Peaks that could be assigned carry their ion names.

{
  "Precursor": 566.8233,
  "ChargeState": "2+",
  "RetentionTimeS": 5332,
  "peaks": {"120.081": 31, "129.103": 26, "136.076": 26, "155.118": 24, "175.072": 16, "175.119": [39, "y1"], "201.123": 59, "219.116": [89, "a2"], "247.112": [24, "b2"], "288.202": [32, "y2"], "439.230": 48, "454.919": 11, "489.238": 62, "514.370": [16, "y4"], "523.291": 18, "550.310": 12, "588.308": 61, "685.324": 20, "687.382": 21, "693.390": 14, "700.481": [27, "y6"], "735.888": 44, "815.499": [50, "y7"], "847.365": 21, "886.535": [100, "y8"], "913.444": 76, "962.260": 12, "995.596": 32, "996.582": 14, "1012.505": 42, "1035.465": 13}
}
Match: M(+15.99)VADSVLLLR
Est. probability: 0.99
Mods: oxidation on M1
Molecular formula: C49H89N13O15S
Calculated monoisotopic mass: 1131.6322 Da
Precursor mass error: -0.1 ppm
Protein: Thromboxane-A synthase (Tbxas1, P36423)
Organism: Mus musculus
Precursor neutral mass: 1131.632 Da
Order not fixed by the main ion series: M1-V2, S5-V6
Probably co-isolated: DLGGDRLADVVVGAEGR (3+), giving 489.24 -> y5 | 588.31 -> y6 | 687.38 -> y7 | 913.44 -> b9 | 1012.51 -> b10

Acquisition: Organism: Mus musculus. Cleaved with trypsin. MS2 spectra: HCD, acquired on Orbitrap Exploris 480.